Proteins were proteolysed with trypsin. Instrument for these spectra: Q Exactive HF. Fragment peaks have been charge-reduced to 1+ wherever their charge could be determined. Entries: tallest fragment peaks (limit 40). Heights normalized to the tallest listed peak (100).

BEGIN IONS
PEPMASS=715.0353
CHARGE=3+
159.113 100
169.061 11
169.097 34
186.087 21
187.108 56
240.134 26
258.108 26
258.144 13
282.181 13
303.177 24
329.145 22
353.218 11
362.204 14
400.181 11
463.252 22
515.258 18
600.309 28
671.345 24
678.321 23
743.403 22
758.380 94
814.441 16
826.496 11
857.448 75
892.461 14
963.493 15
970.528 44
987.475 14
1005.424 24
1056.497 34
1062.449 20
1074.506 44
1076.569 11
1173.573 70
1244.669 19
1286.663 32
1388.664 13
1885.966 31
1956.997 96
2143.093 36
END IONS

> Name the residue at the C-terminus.
K (lysine).

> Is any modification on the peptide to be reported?
No, nothing to report.

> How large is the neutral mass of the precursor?
Mass (neutral) 2142.084 Da, computed as (m/z − 1.00728) × 3.

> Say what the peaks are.
m/z 159.11: a2
m/z 169.10: b2-H2O
m/z 187.11: b2
m/z 240.13: b3-H2O
m/z 258.14: b3
m/z 362.20: y4
m/z 463.25: y5
m/z 600.31: y6
m/z 671.35: y7
m/z 743.40: b7
m/z 758.38: y8
m/z 857.45: y9
m/z 970.53: y10
m/z 987.48: b9
m/z 1056.50: b10-H2O
m/z 1074.51: b10
m/z 1173.57: b11
m/z 1286.66: b12
m/z 1885.97: y18
m/z 1957.00: y19
m/z 2143.09: parent

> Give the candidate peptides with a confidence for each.
- SVASIERDESVLVSAHTSAGK: 99%